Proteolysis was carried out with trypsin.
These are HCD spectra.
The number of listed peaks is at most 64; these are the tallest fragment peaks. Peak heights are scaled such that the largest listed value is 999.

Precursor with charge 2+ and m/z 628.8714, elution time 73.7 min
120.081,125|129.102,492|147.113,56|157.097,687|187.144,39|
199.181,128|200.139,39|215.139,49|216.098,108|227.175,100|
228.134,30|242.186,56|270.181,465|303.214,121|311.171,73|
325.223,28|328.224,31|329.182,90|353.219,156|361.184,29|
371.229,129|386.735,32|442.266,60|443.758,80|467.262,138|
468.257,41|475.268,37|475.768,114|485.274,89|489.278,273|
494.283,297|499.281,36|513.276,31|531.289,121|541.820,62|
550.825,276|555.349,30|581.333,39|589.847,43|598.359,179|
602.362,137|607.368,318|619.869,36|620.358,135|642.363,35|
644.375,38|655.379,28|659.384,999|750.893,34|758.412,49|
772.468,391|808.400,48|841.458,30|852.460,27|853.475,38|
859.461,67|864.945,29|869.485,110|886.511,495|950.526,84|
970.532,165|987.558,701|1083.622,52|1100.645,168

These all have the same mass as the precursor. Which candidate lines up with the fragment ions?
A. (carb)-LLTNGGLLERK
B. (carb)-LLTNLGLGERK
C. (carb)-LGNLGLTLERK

Option B: (carb)-LLTNLGLGERK.

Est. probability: 0.99
Assigned peaks: y1 147.113, y2 303.214, y4 489.278, y5 602.362, y6 659.384, y7 772.468, y7++ 386.735, y8 886.511, y8++ 443.758, y9 987.558, y9++ 494.283, y10 1100.645, y10++ 550.825, b1 157.097, b2 270.181, b3 371.229, b4 485.274, b5 598.359, b6 655.379, y6-NH3 642.363, y8-NH3 869.485, y9-NH3 970.532, y10-NH3 1083.622, y10-H2O++ 541.820, b3-H2O 353.219, b4-H2O 467.262, b5-NH3 581.333, a1 129.102, a2 242.186, precursor-H2O++ 619.869, precursor-NH3++ 620.358, int LT-CO 187.144, int NL-CO 200.139, int LT 215.139, int TN 216.098, int NL 228.134, int LTN-H2O 311.171, int LTN 329.182, int LTNL 442.266